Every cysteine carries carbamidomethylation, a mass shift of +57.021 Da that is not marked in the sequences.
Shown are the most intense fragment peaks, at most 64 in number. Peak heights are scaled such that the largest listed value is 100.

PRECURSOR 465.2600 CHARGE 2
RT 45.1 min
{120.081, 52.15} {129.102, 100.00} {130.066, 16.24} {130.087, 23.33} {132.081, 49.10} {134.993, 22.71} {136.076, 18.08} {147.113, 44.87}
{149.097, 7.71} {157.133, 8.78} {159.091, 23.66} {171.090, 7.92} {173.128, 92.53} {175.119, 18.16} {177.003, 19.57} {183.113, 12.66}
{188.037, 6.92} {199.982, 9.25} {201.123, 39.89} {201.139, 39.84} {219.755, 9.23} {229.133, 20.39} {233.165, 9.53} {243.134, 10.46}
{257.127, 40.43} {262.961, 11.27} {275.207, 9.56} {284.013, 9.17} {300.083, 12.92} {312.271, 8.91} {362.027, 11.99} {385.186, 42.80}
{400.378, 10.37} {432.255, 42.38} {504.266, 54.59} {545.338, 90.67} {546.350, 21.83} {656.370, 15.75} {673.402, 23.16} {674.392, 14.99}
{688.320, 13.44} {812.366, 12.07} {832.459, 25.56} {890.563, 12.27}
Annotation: y(1) +K 147.113; y(3) +RE 432.255; y(4) +L 545.338; y(5) +Q 673.402; b(2) +QQ 257.127; b(3) +Q 385.186; y(1)-H2O 129.102; y(1)-NH3 130.087; y(5)-NH3 656.370; a(2) 229.133
Assignment: QQQLREK (0.95)
Molecular formula: C38H68N14O13 | Error: -3.8 ppm | Intensity explained: 39% | Bonds covered: 4 of 6 | Order taken from the database: R5-E6

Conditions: Organism: Homo sapiens. Fragmented by HCD.